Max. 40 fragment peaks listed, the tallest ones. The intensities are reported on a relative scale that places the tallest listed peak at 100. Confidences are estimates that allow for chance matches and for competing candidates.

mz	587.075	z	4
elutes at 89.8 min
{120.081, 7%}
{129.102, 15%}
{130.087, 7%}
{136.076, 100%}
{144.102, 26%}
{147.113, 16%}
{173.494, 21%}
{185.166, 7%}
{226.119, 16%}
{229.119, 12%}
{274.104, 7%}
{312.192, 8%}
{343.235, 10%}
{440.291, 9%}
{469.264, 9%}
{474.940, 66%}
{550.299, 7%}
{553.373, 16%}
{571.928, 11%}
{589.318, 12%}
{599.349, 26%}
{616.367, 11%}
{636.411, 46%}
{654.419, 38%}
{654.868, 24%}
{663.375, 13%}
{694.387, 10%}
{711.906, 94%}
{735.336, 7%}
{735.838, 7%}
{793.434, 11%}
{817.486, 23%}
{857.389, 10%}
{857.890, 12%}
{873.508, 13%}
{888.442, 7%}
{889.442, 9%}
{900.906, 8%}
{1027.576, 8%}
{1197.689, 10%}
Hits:
#1 KLTPITYPQGLAM[+15.9949]AK[+100.0160]EIGAVK (unlikely)
Ion assignments:
- imm(Y), 136.076
- b6-H2O, 636.411
- b6, 654.419
- y6-NH3, 599.349
- b7, 817.486
- y1, 147.113
- b5, 553.373
- internal-PQ, 226.119
- y1-H2O, 129.102
- y6, 616.367
- b3, 343.235
- b4, 440.291
- internal-LTP, 312.192
- y1-NH3, 130.087
- y16-NH3 2+, 888.442

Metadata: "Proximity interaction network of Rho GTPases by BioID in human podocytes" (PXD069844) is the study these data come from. The sample comes from Homo sapiens. Conditions of this sample: material: immortalized podocytes, streptavidin pulldown; treatment: BioID bait Rac1; genotype: nucleotide-free mutant. Proteins were proteolysed with trypsin. MS instrument: Orbitrap Fusion.